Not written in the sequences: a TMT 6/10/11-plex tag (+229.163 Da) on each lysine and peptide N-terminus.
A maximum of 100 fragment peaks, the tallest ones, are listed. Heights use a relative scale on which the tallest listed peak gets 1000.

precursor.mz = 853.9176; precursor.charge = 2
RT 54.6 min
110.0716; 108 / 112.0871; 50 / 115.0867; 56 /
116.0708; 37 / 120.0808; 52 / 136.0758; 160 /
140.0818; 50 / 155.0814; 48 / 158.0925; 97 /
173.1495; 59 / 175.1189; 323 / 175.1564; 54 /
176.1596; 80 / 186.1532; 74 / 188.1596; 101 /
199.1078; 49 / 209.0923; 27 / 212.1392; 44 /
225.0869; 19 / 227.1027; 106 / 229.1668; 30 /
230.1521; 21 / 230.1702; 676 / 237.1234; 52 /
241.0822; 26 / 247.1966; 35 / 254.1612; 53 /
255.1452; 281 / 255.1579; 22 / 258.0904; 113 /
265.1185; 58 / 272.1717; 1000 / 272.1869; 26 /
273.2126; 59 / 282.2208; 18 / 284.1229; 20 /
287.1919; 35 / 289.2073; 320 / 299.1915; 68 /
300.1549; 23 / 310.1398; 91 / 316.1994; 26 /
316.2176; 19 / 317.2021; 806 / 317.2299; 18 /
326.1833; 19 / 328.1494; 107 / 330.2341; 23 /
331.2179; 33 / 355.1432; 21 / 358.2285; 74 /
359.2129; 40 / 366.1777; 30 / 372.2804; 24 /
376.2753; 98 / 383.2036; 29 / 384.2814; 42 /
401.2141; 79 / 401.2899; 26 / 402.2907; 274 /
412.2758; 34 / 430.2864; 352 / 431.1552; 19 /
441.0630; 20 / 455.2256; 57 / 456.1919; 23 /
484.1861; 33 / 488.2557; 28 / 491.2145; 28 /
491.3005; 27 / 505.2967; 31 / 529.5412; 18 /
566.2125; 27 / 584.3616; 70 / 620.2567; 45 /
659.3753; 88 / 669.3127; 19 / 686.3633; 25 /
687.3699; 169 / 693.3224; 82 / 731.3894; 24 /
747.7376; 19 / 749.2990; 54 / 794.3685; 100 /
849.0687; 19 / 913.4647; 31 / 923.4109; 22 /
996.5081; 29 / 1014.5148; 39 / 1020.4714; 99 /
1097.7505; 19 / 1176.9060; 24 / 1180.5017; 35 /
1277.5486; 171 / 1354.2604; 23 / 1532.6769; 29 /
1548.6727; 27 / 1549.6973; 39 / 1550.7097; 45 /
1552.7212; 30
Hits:
- SLPGCPETYEEPR	very high, 99%
PTMs: only the fixed ones
Molecular formula: C71[13C]4H116N17[15N]O25S
Precursor mass error: +1.3 ppm
Matched intensity: 74%
Bond coverage: 11 of 12
Measured neutral mass: 1705.821 Da
Termini: one end was not made by the enzyme
Marked peaks:
272.1717  y2
317.2021  b1
230.1702  intact tag
430.2864  b2
175.1189  y1
289.2073  a1
255.1452  y2-NH3
402.2907  a2
1277.5486  y11
687.3699  b5
136.0758  immonium Y
258.0904  int PGC
328.1494  int PET
227.1027  int PE
794.3685  y6
1020.4714  y8
158.0925  y1-NH3
310.1398  int PET-H2O
659.3753  a5
693.3224  y5
401.2141  y3
584.3616  b4
265.1185  int TY
749.2990  int PETYEE
254.1612  y2-H2O
237.1234  int TY-CO
112.0871  immonium R-NH3
199.1078  int PE-CO
155.0814  int PG
620.2567  int PETYE
1014.5148  b8
1180.5017  y10
412.2758  b2-H2O
484.1861  int PGCPE
913.4647  b7
383.2036  y3-H2O
996.5081  b8-H2O
491.2145  int PETY
209.0923  int PE-H2O
923.4109  y7
355.1432  int PGCP

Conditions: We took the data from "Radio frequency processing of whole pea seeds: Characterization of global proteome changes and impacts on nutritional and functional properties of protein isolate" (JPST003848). Sampled organism(s): Lathyrus oleraceus subsp. oleraceus. Sample conditions: material: seed protein isolate. Digest: trypsin. The instrument in this experiment was Q Exactive; ions were fragmented by HCD.